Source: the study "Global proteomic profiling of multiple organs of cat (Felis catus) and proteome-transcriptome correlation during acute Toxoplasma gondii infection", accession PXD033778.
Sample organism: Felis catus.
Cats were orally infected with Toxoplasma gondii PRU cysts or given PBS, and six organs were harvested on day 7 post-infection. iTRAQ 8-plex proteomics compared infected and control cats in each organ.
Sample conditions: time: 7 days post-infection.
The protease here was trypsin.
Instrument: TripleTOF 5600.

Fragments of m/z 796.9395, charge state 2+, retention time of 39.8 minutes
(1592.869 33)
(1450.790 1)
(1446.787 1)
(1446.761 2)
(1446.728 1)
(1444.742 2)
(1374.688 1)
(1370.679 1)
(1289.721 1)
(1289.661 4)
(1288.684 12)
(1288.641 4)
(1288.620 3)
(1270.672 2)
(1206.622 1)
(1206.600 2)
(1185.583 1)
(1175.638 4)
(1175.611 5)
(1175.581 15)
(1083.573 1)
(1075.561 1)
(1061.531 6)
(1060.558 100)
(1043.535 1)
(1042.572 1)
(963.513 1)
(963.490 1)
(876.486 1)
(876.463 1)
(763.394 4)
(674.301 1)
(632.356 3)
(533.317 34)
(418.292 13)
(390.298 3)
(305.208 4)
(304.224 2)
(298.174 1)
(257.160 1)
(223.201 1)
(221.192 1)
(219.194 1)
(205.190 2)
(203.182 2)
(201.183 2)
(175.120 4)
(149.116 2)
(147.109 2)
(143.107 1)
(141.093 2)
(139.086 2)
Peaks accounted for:
m/z 175.120: y1
m/z 257.160: y2-NH3
m/z 298.174: int PSI
m/z 390.298: a1
m/z 418.292: b1
m/z 533.317: b2
m/z 632.356: y6
m/z 763.394: y7
m/z 876.486: y8
m/z 963.513: y9
m/z 1042.572: y10-H2O
m/z 1043.535: y10-NH3
m/z 1060.558: y10
m/z 1075.561: b8
m/z 1175.581: y11
m/z 1206.622: b9
m/z 1592.869: precursor
Candidate peptides:
- [iTRAQ8plex]-IDPSIMGGMIVR (secure, 99%)
Mods: an iTRAQ 8-plex tag on the N-terminus
Mass error: -5.5 ppm
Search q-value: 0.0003
Source protein: ATP synthase peripheral stalk subunit OSCP, mitochondrial (ATP5PO, A0ABI7YNG7)
Location: 177-188